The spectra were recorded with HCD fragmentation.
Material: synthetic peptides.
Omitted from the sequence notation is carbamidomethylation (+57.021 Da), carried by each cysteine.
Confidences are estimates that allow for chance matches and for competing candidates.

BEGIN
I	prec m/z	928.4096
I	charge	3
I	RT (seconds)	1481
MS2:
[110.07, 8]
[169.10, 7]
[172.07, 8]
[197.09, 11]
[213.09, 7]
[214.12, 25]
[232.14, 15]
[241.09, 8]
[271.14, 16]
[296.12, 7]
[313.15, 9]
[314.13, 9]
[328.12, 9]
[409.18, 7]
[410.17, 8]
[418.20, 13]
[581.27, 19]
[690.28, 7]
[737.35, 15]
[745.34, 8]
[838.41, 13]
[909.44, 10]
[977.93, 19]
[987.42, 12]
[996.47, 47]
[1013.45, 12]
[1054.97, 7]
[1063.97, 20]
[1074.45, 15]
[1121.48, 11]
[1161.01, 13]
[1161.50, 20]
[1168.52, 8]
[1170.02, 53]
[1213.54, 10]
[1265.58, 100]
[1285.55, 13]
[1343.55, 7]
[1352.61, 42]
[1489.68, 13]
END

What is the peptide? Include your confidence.
VNGSSPDTATSGGYHSPGDSATGVYGEGR
How sure: almost certain
Could also be: none close

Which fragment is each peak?
* 232.14 = y2
* 418.20 = y4
* 581.27 = y5
* 737.35 = y7
* 838.41 = y8
* 909.44 = y9
* 996.47 = y10
* 1168.52 = y12
* 1265.58 = y13
* 1352.61 = y14
* 1489.68 = y15
* 745.34 = y15++
* 977.93 = y20++
* 1013.45 = y21++
* 1063.97 = y22++
* 1121.48 = y23++
* 1170.02 = y24++
* 1213.54 = y25++
* 1285.55 = y27++
* 214.12 = b2
* 271.14 = b3
* 1054.97 = y22-H2O++
* 1161.01 = y24-H2O++
* 1161.50 = y24-NH3++
* 197.09 = b2-NH3
* 172.07 = int NG
* 213.09 = int PD
* 296.12 = int PDT-H2O
* 314.13 = int PDT
* 110.07 = immonium H

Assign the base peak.
m/z 1265.58 is labelled y13, which refers to the last 13 residues (PGDSATGVYGEGR), charge 1+.

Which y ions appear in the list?
y2, y4, y5, y7, y8, y9, y10, y12, y13, y14, y15, y20, y21, y22, y23, y24, y25 and y27.